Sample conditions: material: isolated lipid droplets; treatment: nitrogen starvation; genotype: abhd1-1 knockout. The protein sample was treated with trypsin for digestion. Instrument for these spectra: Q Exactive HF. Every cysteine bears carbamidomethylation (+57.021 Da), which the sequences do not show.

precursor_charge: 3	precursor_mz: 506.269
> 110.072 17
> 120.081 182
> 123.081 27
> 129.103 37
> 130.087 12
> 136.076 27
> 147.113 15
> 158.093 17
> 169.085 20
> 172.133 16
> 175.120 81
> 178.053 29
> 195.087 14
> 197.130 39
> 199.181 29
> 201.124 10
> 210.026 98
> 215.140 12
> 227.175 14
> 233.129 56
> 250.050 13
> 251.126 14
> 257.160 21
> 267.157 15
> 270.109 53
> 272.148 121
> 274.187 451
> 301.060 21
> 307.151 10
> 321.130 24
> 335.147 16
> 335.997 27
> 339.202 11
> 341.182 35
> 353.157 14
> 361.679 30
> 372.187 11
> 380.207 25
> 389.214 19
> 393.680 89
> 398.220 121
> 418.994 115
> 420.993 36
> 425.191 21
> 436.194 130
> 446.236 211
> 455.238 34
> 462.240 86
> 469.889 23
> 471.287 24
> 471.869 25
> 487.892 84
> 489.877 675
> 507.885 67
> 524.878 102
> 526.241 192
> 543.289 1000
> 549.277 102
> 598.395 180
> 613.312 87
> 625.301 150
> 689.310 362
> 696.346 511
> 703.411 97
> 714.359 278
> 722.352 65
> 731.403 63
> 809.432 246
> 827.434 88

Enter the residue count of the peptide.
Its length is 14 residues.

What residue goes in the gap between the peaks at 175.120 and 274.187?
They sit 99.067 apart, and that matches valine (V) (residue mass 99.068).

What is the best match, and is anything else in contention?
FIHGSATLFPGDVR [high, 99%]

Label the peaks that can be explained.
110.072 = Imm-H, 120.081 = Imm-F, 158.093 = y1-NH3, 175.120 = y1, 195.087 = int. HG, 197.130 = int. TL-H2O, 215.140 = int. TL, 257.160 = y2-NH3, 270.109 = int. PGD, 272.148 = y5²⁺, 274.187 = y2, 353.157 = int. HGSA, 372.187 = y3-NH3, 380.207 = b3-H2O, 389.214 = y3, 398.220 = b3, 446.236 = y4, 455.238 = b4, 543.289 = y5, 613.312 = b6, 696.346 = b7-H2O, 714.359 = b7, 809.432 = b8-H2O, 827.434 = b8